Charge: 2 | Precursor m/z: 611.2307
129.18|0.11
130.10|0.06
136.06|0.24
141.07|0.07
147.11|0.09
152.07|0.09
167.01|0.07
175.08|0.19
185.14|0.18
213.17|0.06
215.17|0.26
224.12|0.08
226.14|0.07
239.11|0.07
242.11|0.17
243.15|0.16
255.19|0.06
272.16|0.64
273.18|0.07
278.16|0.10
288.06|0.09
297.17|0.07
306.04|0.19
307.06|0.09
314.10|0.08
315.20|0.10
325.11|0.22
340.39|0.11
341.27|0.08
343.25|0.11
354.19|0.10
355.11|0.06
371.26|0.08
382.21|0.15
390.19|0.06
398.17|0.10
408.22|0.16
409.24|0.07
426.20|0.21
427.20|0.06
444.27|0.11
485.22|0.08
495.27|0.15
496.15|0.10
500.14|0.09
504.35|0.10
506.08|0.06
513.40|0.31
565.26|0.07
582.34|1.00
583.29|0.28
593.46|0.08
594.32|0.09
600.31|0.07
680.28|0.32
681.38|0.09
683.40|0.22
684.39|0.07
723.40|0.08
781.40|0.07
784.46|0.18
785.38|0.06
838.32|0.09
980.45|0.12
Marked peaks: 582.34 -> y(6)-H3PO4, 272.16 -> y(2), 680.28 -> y(6), 683.40 -> y(7)-H3PO4, 175.08 -> y(1), 784.46 -> y(8)-H3PO4, 242.11 -> b(3)-H3PO4, 343.25 -> b(4)-H3PO4, 444.27 -> b(5)-H3PO4, 496.15 -> y(4), 398.17 -> y(4)-H3PO4, 681.38 -> y(6) M+1, 485.22 -> y(5)-H3PO4, 565.26 -> y(5)-H2O, 239.11 -> b(2), 684.39 -> y(7)-H3PO4 M+1, 141.07 -> b(2)-H3PO4, 781.40 -> y(7), 785.38 -> y(8)-H3PO4 M+1, 255.19 -> y(2)-NH3
Sequence: S[Phospho]ATTTPSGS[Phospho]PR
Estimated confidence: strong
Alternatives: SAT[Phospho]TTPSGS[Phospho]PR (very weak)
The peaks do not settle the modification site.
Chemical formula: C42H74N14O24P2
Monoisotopic mass: 1220.4476 Da
Precursor mass error: -0.6 ppm
Species: Mus musculus

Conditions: Species: Mus musculus. The instrument was Orbitrap Fusion Lumos. Fragment masses are of low resolution, good to about 0.5 m/z.